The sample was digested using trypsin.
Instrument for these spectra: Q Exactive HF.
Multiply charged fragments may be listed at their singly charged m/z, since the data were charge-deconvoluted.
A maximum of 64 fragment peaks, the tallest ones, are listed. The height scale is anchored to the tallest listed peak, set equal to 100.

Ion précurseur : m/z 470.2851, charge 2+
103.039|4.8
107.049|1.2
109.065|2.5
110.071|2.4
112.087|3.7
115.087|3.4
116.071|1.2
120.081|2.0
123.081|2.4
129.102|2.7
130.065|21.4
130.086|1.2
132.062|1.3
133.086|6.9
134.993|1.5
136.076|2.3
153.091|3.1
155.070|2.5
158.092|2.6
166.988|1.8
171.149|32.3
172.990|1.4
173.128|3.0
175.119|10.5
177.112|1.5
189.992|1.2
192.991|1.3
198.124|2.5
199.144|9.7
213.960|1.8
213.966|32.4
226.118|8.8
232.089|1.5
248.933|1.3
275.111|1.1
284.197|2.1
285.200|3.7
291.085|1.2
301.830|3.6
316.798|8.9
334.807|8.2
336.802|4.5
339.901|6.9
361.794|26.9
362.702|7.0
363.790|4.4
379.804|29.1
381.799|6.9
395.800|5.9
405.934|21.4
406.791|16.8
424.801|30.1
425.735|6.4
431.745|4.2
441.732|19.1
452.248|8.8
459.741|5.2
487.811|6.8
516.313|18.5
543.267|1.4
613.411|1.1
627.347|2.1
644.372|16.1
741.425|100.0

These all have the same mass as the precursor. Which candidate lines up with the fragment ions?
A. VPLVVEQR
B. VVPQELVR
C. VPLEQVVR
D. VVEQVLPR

Candidate B.

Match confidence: highly likely
Assignments:
  175.12 y1
  516.31 y4
  644.37 y5
  741.43 y6
  199.14 b2
  158.09 y1-NH3
  627.35 y5-NH3
  362.70 y6-NH3++
  171.15 a2
  112.09 Imm-R-NH3